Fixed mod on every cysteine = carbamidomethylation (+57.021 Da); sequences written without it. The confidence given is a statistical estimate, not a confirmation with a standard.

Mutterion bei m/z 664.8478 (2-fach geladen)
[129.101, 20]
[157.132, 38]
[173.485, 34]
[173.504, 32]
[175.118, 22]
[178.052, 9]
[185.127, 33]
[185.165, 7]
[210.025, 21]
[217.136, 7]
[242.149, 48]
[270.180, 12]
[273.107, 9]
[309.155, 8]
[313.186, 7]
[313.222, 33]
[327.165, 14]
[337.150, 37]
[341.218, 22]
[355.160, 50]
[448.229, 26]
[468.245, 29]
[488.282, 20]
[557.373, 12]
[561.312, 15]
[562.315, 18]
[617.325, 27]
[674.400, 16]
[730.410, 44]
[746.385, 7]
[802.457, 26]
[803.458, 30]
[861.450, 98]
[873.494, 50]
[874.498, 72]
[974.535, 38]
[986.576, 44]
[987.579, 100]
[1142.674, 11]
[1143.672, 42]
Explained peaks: y1 175.12 | y4 488.28 | y5 617.33 | y6 730.41 | y7 861.45 | y8 974.54 | b4 355.16 | b5 468.25 | b4-H2O 337.15 | a4 327.17
Likeliest peptide: GN[-17.0265]SIIMLEALER
Conf.: likely

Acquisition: Sample organism: Mus musculus. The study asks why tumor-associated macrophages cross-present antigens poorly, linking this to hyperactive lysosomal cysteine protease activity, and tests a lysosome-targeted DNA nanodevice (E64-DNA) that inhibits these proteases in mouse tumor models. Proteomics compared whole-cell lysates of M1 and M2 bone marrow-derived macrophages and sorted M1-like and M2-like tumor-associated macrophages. Digest: trypsin. The peptide ions were fragmented by HCD; the mass spectrometer was Orbitrap Fusion Lumos.